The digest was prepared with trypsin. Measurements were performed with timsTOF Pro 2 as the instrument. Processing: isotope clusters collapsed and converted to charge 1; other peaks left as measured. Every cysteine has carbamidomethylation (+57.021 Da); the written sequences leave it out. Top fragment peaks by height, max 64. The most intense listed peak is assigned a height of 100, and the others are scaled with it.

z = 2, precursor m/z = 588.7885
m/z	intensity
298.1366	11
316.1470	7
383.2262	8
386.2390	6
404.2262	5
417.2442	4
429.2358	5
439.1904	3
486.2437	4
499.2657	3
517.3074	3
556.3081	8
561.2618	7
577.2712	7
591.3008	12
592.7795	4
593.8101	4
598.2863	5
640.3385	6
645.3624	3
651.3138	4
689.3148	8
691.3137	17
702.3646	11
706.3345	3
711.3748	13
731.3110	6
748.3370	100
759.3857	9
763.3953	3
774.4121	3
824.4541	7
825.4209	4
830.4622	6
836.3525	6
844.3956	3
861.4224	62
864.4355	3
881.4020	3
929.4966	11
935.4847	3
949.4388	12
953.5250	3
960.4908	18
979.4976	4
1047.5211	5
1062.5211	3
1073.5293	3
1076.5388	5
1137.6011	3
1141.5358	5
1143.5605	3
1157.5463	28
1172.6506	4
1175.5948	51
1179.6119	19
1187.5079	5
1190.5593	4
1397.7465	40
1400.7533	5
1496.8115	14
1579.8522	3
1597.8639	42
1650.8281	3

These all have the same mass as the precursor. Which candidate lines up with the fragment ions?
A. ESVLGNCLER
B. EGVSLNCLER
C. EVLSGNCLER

ESVLGNCLER, listed as A.

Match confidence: 99%
Identified fragments: 298.1366 = b(3)-H2O; 316.1470 = b(3); 417.2442 = y(3); 429.2358 = b(4); 577.2712 = y(4); 691.3137 = y(5); 731.3110 = y(6)-NH3; 748.3370 = y(6); 844.3956 = y(7)-NH3; 861.4224 = y(7); 960.4908 = y(8); 1047.5211 = y(9)